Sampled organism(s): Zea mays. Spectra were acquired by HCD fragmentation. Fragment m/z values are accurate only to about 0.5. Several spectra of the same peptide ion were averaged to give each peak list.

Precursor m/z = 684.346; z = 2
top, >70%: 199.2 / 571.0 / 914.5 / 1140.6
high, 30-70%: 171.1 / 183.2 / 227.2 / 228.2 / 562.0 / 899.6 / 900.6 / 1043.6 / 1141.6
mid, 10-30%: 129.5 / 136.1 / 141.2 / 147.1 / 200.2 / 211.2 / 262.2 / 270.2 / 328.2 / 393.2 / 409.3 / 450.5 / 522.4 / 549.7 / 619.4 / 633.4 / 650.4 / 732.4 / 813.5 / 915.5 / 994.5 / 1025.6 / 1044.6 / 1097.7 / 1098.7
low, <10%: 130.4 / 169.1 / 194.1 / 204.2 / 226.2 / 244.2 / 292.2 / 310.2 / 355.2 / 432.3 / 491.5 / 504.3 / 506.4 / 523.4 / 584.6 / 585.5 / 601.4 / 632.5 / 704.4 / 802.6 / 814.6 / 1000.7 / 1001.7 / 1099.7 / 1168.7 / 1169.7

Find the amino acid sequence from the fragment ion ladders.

Taking the precursor at m/z 684.346 with its charge of 2+, we get a neutral mass of 1366.677 Da.

In the y series, reading runs from the C-terminus and begins at water plus a proton (19.018):
y1 147.1: +128.1 = K/Q
y2 262.2: +115.1 = D
y3 409.3: +147.1 = F
y4 522.4: +113.1 = L/I
y5 650.4: +128.0 = K/Q
y6 813.5: +163.1 = Y
y7 914.5: +101.0 = T
y8 1043.6: +129.1 = E
y9 1140.6: +97.0 = P
From the last y ion to the intact peptide (MH+): 227.1 = a gap (could be A + R, or K/Q + V, or L/I + N, in either order)

That gives [227.1]PETY(K/Q)LFD(K/Q); these steps do not settle the rest. Each L may be isoleucine.

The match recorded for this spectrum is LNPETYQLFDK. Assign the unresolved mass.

227.1 = LN (calculated 227.127)
Total: 1366.677 Da calculated, 1366.677 Da from the precursor.

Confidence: firm
Fragment assignments: {"imm. Y": 136.1, "y1": 147.1, "b2-NH3": 211.2, "y2-H2O": 244.2, "y2": 262.2, "y3": 409.3, "y4-H2O": 504.3, "y4": 522.4, "y4+i": 523.4, "y9-H2O²⁺": 562.0, "y9²⁺": 571.0, "y5-H2O": 632.5, "y5-NH3": 633.4, "y5": 650.4, "y6": 813.5, "y6+i": 814.6, "y7": 914.5, "y7+i": 915.5, "y8-H2O": 1025.6, "y8": 1043.6, "y8+i": 1044.6, "y9": 1140.6, "y9+i": 1141.6}